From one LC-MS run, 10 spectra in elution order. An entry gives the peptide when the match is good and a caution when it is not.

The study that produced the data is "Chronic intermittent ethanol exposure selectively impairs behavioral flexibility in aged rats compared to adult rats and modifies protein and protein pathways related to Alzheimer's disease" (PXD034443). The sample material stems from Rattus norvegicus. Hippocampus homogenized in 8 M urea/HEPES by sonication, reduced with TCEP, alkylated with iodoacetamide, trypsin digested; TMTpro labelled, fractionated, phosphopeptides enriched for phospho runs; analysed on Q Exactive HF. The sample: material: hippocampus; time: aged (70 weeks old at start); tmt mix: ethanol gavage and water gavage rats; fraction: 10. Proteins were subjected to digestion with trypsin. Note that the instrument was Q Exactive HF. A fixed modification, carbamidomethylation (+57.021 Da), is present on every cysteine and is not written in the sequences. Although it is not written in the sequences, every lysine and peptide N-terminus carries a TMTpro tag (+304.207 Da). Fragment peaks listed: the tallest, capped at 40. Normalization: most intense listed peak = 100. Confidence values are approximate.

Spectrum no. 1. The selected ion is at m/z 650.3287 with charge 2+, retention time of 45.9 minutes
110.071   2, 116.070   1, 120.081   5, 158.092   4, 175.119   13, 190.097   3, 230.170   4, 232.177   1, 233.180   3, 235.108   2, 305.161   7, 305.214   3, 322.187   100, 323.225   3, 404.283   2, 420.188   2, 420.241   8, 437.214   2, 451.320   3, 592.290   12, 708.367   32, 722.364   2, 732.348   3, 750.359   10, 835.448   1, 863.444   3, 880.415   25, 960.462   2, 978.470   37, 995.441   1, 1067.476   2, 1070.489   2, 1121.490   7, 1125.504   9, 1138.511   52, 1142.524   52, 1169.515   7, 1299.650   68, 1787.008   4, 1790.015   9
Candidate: N(deam)GDGTIDFR, probability 0.99
Modifications: deamidation on N1; Elemental formula: C49[13C]7H87N13[15N]2O20; Precursor error: +0.1 ppm; Measured neutral mass: 1298.643 Da
Ion assignments: imm F 120.081, y1-NH3 158.092, y1 175.119, y2-NH3 305.161, intact tag 305.214, y2 322.187, y3-NH3 420.188, b1 420.241, y3 437.214, b3 592.290, y6 708.367, a5 722.364, b5-H2O 732.348, b5 750.359, a6 835.448, b6 863.444, y8 880.415, b7-H2O 960.462, b7 978.470, parent 1299.650

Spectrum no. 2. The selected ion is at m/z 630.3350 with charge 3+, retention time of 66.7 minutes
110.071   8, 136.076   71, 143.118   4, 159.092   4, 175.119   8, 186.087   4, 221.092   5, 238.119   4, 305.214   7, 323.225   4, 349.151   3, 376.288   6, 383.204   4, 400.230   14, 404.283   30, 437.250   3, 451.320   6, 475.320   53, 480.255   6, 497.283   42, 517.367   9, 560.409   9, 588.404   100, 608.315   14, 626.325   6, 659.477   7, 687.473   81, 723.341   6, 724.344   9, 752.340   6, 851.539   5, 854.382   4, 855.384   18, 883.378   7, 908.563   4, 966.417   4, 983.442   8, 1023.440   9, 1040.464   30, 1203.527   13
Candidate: VALVYGQMN(-nh3)EPPGAR, probability 0.65; or VALVYGQ(-nh3)MNEPPGAR, probability 0.05
Measured neutral mass: 1887.983 Da
Ion assignments (first sequence): imm Y 136.076, y1 175.119, internal GQ 186.087, internal YG 221.092, intact tag 305.214, internal YGQ 349.151, a1 376.288, y4-NH3 383.204, y4 400.230, b1 404.283, b2 475.320, y5-NH3 480.255, y5 497.283, a3 560.409, b3 588.404, y6-H2O 608.315, y6 626.325, a4 659.477, b4 687.473, y7 723.341, y8 854.382

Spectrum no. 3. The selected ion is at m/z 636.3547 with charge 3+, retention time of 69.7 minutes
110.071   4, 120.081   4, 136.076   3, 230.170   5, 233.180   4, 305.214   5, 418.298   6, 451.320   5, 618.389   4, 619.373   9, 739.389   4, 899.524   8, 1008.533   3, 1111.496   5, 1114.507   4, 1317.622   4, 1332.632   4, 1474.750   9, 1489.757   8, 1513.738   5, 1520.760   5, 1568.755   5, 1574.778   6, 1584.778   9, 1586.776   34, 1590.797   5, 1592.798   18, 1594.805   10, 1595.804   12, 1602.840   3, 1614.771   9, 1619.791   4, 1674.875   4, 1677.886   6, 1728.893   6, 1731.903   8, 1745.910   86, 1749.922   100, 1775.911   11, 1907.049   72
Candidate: no reliable match
Measured neutral mass: 1906.042 Da

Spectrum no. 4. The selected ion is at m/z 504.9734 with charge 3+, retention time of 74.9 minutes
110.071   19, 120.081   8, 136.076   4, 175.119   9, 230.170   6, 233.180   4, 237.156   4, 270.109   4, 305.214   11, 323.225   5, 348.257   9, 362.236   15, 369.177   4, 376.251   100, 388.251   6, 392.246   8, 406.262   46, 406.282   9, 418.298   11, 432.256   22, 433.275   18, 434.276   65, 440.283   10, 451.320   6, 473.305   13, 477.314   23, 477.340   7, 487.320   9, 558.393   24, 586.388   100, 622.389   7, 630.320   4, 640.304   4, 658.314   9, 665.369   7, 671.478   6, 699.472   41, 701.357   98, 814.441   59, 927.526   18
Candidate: APILIAT(-h2o)DVASR, probability 0.60; or APILIATD(-h2o)VASR, probability 0.25
Measured neutral mass: 1511.898 Da
Ion assignments (first sequence): y1 175.119, internal AT(-h2o)D 270.109, intact tag 305.214, a1 348.257, internal AT(-h2o)DV 369.177, b1 376.251, y4 432.256, b2 473.305, a3 558.393, b3 586.388, y6 630.320, a4 671.478, b4 699.472, y7 701.357, y8 814.441, y9 927.526

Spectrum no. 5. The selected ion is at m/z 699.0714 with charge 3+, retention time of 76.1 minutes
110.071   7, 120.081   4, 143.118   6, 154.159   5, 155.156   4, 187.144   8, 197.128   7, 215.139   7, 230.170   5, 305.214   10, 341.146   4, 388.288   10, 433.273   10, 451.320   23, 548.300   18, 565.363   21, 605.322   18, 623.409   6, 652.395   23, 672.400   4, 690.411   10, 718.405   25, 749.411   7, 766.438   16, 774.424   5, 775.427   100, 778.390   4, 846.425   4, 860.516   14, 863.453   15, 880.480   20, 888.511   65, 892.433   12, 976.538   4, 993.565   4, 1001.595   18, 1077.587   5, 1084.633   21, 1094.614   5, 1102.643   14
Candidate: QN(deam)GIGILTLNNSNK, probability 0.99
Modifications: deamidation on N2; Elemental formula: C78[13C]14H157N21[15N]4O29; Precursor error: -0.3 ppm; Measured neutral mass: 2094.192 Da
Ion assignments: internal LT-CO 187.144, internal LT-H2O 197.128, internal LT 215.139, intact tag 305.214, b1 433.273, y1 451.320, b2 548.300, y2 565.363, b3 605.322, y3 652.395, a4 690.411, b4 718.405, y4-NH3 749.411, y4 766.438, b5 775.427, a6 860.516, y5-NH3 863.453, y5 880.480, b6 888.511, y6-NH3 976.538, y6 993.565, b7 1001.595, y7-NH3 1077.587, b8-H2O 1084.633, y7 1094.614, b8 1102.643

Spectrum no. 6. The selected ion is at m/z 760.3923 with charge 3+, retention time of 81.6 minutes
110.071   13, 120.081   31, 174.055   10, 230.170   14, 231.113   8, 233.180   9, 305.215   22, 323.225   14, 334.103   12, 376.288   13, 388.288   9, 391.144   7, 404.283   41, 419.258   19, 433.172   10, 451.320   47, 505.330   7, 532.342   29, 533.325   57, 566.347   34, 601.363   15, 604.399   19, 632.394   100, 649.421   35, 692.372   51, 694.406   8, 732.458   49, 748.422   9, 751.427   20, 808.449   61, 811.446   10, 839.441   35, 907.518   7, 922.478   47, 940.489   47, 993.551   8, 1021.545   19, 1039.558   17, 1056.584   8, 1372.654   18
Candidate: NICFTVW(diox)DVGGQDK, probability 0.90
Modifications: dioxidation on W7; Elemental formula: C88[13C]14H157N21[15N]4O31S; Precursor error: +0.1 ppm; Measured neutral mass: 2278.155 Da
Ion assignments: imm F 120.081, intact tag 305.215, internal W(diox)D 334.103, b1 419.258, internal VW(diox)D 433.172, y1 451.320, b2 532.342, y2 566.347, b3 692.372, y3 694.406, y4 751.427, y5 808.449, a4 811.446, b4 839.441, y6 907.518, b5-H2O 922.478, b5 940.489, b6-H2O 1021.545, b6 1039.558, b8 1372.654

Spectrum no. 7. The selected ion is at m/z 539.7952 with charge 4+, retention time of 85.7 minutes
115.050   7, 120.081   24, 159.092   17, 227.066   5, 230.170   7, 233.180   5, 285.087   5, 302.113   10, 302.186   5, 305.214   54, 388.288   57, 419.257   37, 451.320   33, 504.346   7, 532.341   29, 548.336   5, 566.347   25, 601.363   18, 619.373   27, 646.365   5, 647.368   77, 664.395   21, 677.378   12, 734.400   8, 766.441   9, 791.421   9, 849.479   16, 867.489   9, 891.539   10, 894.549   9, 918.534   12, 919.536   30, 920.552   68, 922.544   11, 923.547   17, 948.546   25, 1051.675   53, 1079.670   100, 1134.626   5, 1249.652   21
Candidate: NISFT(-h2o)VWDVGGQDK, probability 0.45; or NISFTVWD(-h2o)VGGQDK, probability 0.30
Measured neutral mass: 2155.152 Da
Ion assignments (first sequence): imm F 120.081, imm W 159.092, intact tag 305.214, b1 419.257, y1 451.320, a2 504.346, b2 532.341, y2-H2O 548.336, y2 566.347, b3-H2O 601.363, b3 619.373, y3-NH3 677.378, y4-NH3 734.400, b4 766.441, y5-NH3 791.421, b5 849.479, a6 920.552, b6 948.546, b7 1134.626, b8 1249.652

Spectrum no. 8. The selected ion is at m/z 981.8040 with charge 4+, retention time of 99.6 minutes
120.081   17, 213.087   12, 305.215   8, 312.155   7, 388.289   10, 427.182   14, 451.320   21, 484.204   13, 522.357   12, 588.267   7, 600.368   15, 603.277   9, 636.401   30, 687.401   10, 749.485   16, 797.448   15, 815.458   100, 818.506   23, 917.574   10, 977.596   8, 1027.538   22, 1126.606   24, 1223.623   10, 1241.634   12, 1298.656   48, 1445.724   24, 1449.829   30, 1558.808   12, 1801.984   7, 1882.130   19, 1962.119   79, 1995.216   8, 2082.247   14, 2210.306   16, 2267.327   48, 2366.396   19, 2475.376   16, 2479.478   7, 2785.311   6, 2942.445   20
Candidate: E(-h2o)LASQPDVDGFLVGGASLKPEFVDIINAK, probability 0.85
Modifications: dehydration on E1; Elemental formula: C161[13C]21H290N36[15N]6O52; Precursor error: +0.1 ppm; Measured neutral mass: 3923.187 Da
Ion assignments: imm F 120.081, internal PD 213.087, intact tag 305.215, internal PDV 312.155, internal PDVD 427.182, y1 451.320, internal PDVDG 484.204, y2 522.357, internal PEFVD 588.267, b3 600.368, y3 636.401, b4 687.401, y4 749.485, b5-H2O 797.448, b5 815.458, y6 977.596, b7 1027.538, b8 1126.606, b9-H2O 1223.623, b9 1241.634, b10 1298.656, b11 1445.724, y10 1449.829, b12 1558.808, y11 1882.130, y12 1995.216, y13 2082.247, y15 2210.306, y16 2267.327, y17 2366.396, b19 2475.376, y18 2479.478

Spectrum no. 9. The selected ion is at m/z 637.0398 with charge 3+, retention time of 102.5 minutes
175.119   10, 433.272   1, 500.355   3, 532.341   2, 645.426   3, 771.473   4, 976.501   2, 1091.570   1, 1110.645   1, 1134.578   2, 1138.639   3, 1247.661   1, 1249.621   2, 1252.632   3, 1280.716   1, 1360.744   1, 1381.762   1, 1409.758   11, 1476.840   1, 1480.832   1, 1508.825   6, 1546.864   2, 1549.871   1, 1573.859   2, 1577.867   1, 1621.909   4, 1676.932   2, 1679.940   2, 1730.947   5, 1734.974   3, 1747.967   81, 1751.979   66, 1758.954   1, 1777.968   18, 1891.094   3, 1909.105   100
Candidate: QVLLSAAEAAEVILR, carrying a sodium ion in place of a proton (+21.982 Da) at an undetermined site, probability 0.90
Measured neutral mass: 1908.098 Da
Ion assignments: y1 175.119, b1 433.272, y4 500.355, b2 532.341, b3 645.426, y7 771.473, y9-NH3 976.501, a8 1110.645, y11-NH3 1134.578, b8 1138.639, y12-NH3 1247.661, b10 1280.716, y13-NH3 1360.744, a11 1381.762, b11 1409.758, y14 1476.840, a12 1480.832, b12 1508.825, b13 1621.909, parent 1909.105

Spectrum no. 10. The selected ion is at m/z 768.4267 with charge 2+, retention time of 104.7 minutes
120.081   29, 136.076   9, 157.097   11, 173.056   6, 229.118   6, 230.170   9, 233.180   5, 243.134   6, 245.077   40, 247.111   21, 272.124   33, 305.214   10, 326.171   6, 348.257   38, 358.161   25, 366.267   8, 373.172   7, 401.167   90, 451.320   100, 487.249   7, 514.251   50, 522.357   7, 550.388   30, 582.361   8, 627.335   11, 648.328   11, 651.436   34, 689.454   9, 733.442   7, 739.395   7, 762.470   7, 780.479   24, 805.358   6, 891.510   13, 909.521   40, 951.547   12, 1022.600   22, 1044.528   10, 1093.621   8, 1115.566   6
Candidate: ILDSFAAAPVPM, probability 0.80
Measured neutral mass: 1534.839 Da
Ion assignments: imm F 120.081, y2 247.111, intact tag 305.214, b4 733.442, b6 951.547, b8 1093.621